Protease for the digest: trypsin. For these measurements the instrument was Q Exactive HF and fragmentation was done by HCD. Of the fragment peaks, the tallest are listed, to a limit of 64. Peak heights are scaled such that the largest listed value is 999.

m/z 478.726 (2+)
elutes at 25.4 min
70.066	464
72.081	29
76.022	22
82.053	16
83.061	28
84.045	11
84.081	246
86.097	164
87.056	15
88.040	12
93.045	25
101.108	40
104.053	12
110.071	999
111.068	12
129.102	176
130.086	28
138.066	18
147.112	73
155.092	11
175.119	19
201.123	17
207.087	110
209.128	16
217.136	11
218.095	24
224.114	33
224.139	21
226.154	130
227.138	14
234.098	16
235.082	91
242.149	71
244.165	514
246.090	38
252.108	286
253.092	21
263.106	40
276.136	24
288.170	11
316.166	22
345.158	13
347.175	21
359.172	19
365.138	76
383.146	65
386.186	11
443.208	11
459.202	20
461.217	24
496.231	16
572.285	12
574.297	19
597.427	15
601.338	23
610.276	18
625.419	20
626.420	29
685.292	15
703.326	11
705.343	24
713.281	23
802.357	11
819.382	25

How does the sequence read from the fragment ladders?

The precursor is at m/z 478.726, its charge is 2+, and its neutral mass is 955.437 Da.

From the C-terminus, the y series, with water plus one proton (19.018) as its origin:
y1 147.112: +128.094 = K
y2 244.165: +97.053 = P
y3 347.175: +103.010 = C
y(n) 461.217: +114.042 = perhaps N, or G + G
y(n) 574.297: +113.080 = L/I
y(n) 705.343: +131.046 = M
y(n) 819.382: +114.039 = N
Going from the last y ion to the whole peptide (MH+): 137.06 = H

From the N-terminus, the b series, with one proton (1.007) as its origin:
b2 252.108: +251.101 = possibly H + N (order not shown)
b3 383.146: +131.038 = M
b4 496.231: +113.085 = L/I
b(n) 610.276: +114.045 = perhaps N, or G + G
b(n) 713.281: +103.005 = C
From the final b ion to the full peptide (MH+, water subtracted): 225.15 = possibly K + P (order not shown)

Sequence with mass gaps: HNML(114.045 Da)CPK. Any L could be I.

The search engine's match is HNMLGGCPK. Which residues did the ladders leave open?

114.045 Da is GG, whose residues add up to 114.043.
Peptide mass: 955.437 Da (calculated).

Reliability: near certain, 99%
Identified fragments: immonium P (70.066); immonium K-NH3 (84.081); immonium L/I (86.097); immonium N (87.056); immonium K (101.108); immonium M (104.053); immonium H (110.071); y1-H2O (129.102); y1-NH3 (130.086); y1 (147.112); int. NM-CO (218.095); a2 (224.114); y2-H2O (226.154); y2-NH3 (227.138); b2-H2O (234.098); b2-NH3 (235.082); y2 (244.165); int. NM (246.090); b2 (252.108); y3 (347.175); int. NML (359.172); b3-H2O (365.138); b3 (383.146); y4-H2O (386.186); y5 (461.217); b4 (496.231); y6 (574.297); b6 (610.276); a7 (685.292); y7 (705.343); b7 (713.281); y8-NH3 (802.357); y8 (819.382)